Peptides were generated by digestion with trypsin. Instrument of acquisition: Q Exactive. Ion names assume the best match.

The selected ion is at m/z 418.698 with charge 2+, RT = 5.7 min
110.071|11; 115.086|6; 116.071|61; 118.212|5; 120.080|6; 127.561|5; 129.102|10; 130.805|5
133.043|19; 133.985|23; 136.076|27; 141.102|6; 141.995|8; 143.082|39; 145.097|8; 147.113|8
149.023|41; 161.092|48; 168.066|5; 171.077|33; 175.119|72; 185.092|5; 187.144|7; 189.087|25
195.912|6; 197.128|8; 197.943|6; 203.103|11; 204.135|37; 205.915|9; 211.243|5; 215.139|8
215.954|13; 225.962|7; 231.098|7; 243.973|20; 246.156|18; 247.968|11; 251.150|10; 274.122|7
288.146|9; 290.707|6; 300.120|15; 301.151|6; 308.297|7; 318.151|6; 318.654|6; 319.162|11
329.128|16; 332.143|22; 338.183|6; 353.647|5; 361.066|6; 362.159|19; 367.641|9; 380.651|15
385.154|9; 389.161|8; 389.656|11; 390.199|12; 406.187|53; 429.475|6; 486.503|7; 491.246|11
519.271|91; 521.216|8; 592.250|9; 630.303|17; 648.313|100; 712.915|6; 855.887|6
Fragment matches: y1 +R 175.12, y2 +A 246.16, y3 +C[Carbamidomethyl] 406.19, y4 +L 519.27, y5 +E 648.31, b2 +ST 189.09, y3-NH3 389.16, y5-H2O 630.30, b2-H2O 171.08, b3-H2O 300.12, a2 161.09, int. TE-CO 203.10, int. TE 231.10, int. LC[Carbamidomethyl] 274.12, C(cam) immonium 133.04
Peptide call: STELC[Carbamidomethyl]AR
Estimated probability: 0.90
Not ruled out: none
Mods: carbamidomethylation on C5
Chemical formula: C32H57N11O13S
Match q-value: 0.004